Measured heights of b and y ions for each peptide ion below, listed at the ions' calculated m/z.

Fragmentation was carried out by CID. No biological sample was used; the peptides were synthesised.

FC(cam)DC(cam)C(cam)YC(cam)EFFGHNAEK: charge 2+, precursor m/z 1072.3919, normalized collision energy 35
347.193 9 y3
423.133 13 b3
461.235 32 y4
583.164 14 b4
598.294 33 y5
655.316 100 y6
701.298 10 y11^2
743.195 12 b5
781.314 12 y12^2
802.384 92 y7
842.278 3 b12^2
861.329 79 y13^2
906.258 25 b6
918.842 71 y14^2
934.818 11 b14^2
949.453 95 y8
999.339 52 b15^2
1066.289 2 b7
1078.495 7 y9
1195.331 26 b8
1238.526 85 y10
1342.400 20 b9
1401.589 50 y11
1489.468 25 b10
1546.490 2 b11
1561.620 35 y12
1683.548 43 b12
1721.651 7 y13
1797.591 22 b13
1836.677 7 y14
1868.628 11 b14
1997.671 5 b15

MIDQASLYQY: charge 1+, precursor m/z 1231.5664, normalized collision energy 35
360.159 2 b3
473.203 5 y3
488.217 5 b4
559.254 11 b5
586.287 2 y4
646.286 15 b6
673.319 10 y5
744.356 7 y6
759.371 46 b7
872.415 5 y7
922.434 98 b8
987.442 9 y8
1050.492 100 b9
1100.526 2 y9

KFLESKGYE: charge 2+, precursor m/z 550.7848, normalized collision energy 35
248.624 1 y4^2
259.652 2 b4^2
276.171 13 b2
311.124 5 y2
368.145 4 y3
389.255 10 b3
413.203 2 y7^2
477.258 27 b8^2
486.737 15 y8^2
496.240 9 y4
518.297 39 b4
583.272 39 y5
605.329 10 b5
712.315 30 y6
733.424 21 b6
790.446 6 b7
825.399 95 y7
953.509 10 b8
972.467 100 y8

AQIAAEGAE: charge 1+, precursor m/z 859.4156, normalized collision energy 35
384.224 2 b4
455.261 7 b5
476.199 4 y5
547.236 3 y6
584.304 23 b6
641.325 16 b7
660.320 6 y7
712.362 100 b8
788.378 2 y8

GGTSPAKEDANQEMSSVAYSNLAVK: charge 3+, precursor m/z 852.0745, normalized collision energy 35
246.181 2 y2
300.161 1 b7^2
316.192 2 y6^2
317.218 5 y3
397.724 1 y7^2
400.183 2 b5
422.196 1 b9^2
430.302 6 y4
433.243 2 y8^2
457.714 2 b10^2
471.220 15 b6
482.777 2 y9^2
514.736 2 b11^2
526.293 3 y10^2
544.345 19 y5
569.809 3 y11^2
578.765 7 b12^2
599.315 4 b7
631.377 35 y6
635.329 9 y12^2
643.286 16 b13^2
699.850 7 y13^2
708.807 20 b14^2
728.357 7 b8
752.323 20 b15^2
763.880 6 y14^2
794.441 85 y7
795.839 49 b16^2
820.901 40 y15^2
843.384 63 b9
845.373 1 b17^2
865.478 100 y8
880.891 40 b18^2
913.933 2 y17^2
914.421 8 b10
962.423 31 b19^2
964.546 21 y9
978.454 5 y18^2
1005.939 12 b20^2
1028.464 13 b11
1042.502 3 y19^2
1051.578 14 y10
1062.961 9 b21^2
1078.020 3 y20^2
1119.503 22 b22^2
1126.547 8 y21^2
1138.610 14 y11
1155.021 31 b23^2
1156.523 13 b12
1170.063 4 y22^2
1204.555 66 b24^2
1220.587 4 y23^2
1249.097 2 y24^2
1269.651 8 y12
1285.566 5 b13
1398.693 3 y13
1416.606 1 b14